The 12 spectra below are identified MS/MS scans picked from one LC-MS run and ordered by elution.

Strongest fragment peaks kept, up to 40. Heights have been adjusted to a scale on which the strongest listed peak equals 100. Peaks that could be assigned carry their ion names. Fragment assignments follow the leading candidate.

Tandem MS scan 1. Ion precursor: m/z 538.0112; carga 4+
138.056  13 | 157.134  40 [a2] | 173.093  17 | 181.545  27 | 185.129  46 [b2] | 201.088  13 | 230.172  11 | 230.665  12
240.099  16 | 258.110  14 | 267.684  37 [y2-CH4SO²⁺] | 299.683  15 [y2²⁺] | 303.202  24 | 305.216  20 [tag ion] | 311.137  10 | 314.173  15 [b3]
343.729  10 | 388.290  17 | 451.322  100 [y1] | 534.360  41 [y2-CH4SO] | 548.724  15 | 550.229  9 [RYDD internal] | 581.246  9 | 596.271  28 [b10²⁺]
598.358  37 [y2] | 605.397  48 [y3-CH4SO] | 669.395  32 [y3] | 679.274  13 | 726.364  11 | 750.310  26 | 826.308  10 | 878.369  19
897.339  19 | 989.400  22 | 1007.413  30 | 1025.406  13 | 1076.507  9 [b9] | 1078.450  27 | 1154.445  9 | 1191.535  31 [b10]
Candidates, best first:
1. LAEQAERYDDMASAM[+15.9949]K[+304.2071] | 90%
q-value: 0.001; Protein match: 14-3-3 protein eta (Ywhah, P68510); Residues: 13-28; Measured neutral mass: 2148.016 Da

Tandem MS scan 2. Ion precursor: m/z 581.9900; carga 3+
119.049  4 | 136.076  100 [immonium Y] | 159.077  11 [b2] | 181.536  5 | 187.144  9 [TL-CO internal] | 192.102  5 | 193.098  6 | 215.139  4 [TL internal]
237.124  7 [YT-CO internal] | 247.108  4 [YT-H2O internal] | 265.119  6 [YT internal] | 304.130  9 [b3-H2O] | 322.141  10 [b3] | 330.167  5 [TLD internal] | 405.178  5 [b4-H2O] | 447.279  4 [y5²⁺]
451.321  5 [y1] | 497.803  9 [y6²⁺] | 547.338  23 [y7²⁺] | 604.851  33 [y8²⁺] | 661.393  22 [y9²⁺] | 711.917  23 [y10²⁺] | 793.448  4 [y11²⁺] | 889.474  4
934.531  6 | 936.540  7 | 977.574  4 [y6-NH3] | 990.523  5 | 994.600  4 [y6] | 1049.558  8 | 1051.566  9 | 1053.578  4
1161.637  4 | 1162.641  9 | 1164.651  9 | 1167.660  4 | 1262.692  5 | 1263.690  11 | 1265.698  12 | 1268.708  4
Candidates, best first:
1. TGYTLDVTTGQRK[+304.2071] | 99%
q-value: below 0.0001; Measured neutral mass: 1742.948 Da

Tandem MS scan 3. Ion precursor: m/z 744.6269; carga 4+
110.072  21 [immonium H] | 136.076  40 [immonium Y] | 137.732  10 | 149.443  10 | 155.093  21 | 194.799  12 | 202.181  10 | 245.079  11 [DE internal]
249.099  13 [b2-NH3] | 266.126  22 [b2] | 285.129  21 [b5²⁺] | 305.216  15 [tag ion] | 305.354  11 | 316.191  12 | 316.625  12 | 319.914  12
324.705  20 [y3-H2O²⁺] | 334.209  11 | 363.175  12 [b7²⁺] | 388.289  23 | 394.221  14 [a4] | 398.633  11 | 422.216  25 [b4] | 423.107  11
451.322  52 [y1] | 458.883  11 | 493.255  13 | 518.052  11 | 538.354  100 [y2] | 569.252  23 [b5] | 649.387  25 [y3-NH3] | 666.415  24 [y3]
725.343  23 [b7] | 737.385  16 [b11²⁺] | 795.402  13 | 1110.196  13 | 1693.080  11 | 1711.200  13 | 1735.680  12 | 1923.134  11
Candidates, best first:
1. HQGVM[+15.9949]VGMGQK[+304.2071]DSYVGDEAQSK[+304.2071] | 90%
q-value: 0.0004; Measured neutral mass: 2974.478 Da

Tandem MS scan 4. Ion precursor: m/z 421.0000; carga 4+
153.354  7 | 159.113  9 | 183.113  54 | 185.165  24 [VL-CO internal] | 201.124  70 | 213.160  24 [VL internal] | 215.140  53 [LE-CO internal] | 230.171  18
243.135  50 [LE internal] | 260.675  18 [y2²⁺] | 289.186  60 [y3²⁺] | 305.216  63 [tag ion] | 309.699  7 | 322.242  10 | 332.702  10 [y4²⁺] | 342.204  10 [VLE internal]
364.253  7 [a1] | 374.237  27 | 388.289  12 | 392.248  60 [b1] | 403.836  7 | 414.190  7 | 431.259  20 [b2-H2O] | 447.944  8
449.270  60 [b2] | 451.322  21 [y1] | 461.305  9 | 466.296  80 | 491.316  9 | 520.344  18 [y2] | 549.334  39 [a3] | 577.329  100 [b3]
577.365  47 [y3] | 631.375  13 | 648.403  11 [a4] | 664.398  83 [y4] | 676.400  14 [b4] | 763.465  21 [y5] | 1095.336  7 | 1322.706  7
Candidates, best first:
1. [+304.2071]-SGQVLEVSGS[-18.0106]K[+304.2071] | 90%
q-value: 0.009; Protein match: V-type proton ATPase subunit B, brain isoform (Atp6v1b2, P62814); Residues: 83-93; Measured neutral mass: 1679.971 Da

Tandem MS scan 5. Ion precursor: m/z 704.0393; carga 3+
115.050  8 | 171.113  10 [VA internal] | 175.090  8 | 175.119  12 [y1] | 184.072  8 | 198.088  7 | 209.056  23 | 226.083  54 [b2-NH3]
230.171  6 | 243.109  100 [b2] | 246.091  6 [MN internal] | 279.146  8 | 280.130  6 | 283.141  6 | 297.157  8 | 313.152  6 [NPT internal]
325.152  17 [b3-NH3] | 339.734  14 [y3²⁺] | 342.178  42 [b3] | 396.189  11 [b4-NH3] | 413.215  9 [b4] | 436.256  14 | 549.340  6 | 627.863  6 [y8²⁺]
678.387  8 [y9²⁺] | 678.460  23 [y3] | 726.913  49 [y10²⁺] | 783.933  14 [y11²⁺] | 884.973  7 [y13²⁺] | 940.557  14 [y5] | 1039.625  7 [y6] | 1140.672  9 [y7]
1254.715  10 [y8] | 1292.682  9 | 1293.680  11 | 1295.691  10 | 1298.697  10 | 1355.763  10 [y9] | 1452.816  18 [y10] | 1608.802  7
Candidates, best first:
1. NQVAMNPTNTVFDAK[+304.2071]R | 99%
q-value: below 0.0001; Protein match: Heat shock cognate 71 kDa protein (Hspa8, P63017); Residues: 57-72; Measured neutral mass: 2109.096 Da

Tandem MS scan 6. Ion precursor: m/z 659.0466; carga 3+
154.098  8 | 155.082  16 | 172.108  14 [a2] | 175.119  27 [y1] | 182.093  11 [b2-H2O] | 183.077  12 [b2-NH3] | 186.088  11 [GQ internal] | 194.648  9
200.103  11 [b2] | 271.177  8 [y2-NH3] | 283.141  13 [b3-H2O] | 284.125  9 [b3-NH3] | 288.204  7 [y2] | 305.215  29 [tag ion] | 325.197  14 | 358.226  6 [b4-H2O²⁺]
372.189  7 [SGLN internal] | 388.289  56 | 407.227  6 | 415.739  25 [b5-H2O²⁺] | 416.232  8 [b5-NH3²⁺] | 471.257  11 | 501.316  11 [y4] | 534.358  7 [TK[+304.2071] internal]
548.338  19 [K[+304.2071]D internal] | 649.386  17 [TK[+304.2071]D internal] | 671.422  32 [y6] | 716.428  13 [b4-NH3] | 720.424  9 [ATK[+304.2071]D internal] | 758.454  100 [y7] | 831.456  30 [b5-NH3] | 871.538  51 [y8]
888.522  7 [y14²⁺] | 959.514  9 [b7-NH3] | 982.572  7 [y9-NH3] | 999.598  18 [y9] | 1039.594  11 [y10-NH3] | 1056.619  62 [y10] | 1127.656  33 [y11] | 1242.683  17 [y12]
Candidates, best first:
1. QATK[+304.2071]DAGQISGLNVLR | 99%
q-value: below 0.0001; Protein match: Stress-70 protein, mitochondrial (Hspa9, P38647); Residues: 203-218; Measured neutral mass: 1974.118 Da

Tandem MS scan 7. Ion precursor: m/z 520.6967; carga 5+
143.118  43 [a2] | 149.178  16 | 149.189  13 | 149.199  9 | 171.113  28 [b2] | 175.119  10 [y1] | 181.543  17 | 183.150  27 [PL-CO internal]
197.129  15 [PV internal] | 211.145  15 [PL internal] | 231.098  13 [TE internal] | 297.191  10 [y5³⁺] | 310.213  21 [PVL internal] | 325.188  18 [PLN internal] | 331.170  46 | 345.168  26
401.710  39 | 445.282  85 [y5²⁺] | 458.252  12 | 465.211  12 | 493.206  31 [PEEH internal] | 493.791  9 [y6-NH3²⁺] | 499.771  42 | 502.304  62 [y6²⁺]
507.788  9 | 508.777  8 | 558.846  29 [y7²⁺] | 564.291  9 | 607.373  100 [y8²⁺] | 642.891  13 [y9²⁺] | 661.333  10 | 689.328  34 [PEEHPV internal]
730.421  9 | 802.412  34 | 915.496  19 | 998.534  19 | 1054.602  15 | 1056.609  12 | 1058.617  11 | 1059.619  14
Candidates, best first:
1. VAPEEHPVLLTEAPLNPK[+304.2071]ANR | 90%
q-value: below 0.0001; Measured neutral mass: 2598.447 Da

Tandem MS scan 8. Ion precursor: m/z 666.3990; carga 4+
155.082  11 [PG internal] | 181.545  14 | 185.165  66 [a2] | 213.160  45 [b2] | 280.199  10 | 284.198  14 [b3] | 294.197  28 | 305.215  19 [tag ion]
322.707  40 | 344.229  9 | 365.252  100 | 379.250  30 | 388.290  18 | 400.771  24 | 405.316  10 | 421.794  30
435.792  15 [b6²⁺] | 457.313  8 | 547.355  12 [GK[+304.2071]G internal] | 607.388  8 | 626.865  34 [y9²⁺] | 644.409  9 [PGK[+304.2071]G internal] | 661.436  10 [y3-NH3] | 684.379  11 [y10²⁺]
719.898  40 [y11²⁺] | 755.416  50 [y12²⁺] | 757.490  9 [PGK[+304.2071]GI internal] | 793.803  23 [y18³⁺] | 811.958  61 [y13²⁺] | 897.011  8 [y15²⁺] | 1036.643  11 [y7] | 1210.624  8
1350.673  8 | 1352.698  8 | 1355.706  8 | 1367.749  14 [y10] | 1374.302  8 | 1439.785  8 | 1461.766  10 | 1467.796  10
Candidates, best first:
1. IVAPGK[+304.2071]GILAADESTGSIAK[+304.2071]R | 90%
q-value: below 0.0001; Measured neutral mass: 2661.567 Da

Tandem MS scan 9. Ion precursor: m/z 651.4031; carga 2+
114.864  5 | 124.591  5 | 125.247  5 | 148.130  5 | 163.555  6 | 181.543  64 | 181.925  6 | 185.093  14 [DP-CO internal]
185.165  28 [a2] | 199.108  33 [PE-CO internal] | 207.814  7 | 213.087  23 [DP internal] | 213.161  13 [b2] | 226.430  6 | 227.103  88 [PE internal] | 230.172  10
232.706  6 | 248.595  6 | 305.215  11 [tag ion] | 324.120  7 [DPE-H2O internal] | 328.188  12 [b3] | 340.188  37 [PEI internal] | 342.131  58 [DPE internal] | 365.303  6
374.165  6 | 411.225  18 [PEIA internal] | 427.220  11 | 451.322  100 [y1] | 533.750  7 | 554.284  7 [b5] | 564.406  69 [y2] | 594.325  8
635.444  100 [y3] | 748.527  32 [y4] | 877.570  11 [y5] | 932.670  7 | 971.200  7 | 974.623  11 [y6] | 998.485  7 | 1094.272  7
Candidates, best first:
1. IVDPEIALK[+304.2071] | 99%
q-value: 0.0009; Protein match: Cleavage stimulation factor subunit 2 (Cstf2, Q8BIQ5); Residues: 181-189; Measured neutral mass: 1300.792 Da

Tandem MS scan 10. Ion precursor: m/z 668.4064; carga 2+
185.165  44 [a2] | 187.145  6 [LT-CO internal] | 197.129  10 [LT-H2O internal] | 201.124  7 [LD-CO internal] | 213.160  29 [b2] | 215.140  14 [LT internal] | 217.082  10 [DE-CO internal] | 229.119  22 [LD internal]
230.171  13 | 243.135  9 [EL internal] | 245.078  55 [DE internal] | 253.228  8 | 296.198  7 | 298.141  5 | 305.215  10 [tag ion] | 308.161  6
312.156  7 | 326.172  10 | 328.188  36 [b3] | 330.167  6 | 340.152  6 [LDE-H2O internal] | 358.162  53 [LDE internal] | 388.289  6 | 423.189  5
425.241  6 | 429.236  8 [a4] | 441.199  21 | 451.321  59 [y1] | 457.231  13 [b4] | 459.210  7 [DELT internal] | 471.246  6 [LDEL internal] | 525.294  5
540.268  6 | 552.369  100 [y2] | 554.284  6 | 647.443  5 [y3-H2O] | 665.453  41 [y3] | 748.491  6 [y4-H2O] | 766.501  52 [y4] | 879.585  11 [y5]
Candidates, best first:
1. VLDELTLTK[+304.2071] | 99%
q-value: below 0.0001; Protein match: Keratin, type I cytoskeletal 10 (KRT10, P13645); Residues: 258-266; Measured neutral mass: 1334.798 Da

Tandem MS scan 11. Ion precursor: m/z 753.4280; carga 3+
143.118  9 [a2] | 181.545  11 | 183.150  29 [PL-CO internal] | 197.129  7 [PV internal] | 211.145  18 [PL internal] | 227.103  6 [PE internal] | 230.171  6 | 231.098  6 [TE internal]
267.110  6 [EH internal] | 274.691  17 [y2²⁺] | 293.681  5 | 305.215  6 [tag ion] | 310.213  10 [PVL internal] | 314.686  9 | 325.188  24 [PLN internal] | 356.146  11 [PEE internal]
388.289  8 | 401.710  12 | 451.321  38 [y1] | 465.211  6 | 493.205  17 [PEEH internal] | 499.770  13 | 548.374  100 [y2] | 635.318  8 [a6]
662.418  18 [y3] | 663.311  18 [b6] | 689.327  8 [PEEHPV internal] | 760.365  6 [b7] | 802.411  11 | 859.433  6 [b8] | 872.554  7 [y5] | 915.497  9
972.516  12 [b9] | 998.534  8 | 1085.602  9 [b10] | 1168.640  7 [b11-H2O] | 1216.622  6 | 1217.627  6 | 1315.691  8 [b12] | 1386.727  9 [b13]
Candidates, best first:
1. VAPEEHPVLLTEAPLNPK[+304.2071] | 99%
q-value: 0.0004; Measured neutral mass: 2257.262 Da

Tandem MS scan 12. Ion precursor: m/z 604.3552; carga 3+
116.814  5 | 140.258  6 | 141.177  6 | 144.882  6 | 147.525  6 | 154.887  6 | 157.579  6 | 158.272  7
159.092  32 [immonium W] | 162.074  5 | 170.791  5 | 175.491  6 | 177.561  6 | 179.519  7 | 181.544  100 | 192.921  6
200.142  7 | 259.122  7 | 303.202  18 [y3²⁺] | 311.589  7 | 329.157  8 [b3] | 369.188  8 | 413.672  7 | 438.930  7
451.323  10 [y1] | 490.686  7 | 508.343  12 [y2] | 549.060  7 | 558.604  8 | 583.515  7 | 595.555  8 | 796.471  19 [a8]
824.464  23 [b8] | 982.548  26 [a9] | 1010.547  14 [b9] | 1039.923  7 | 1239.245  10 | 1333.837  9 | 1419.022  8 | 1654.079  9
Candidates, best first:
1. DRGPVVSLWPVPGK[+304.2071] | 85%
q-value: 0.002; Protein match: Glycerophosphocholine cholinephosphodiesterase ENPP6 (Enpp6, Q8BGN3); Residues: 269-282; Measured neutral mass: 1810.044 Da

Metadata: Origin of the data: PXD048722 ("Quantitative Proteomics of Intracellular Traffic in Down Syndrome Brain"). Taxon: Mus musculus. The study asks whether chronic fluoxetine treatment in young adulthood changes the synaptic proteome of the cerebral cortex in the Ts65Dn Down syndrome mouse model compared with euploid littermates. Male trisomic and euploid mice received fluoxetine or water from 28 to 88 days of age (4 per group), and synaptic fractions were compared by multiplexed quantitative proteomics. The digestion used trypsin. The instrument in this experiment was Orbitrap Fusion.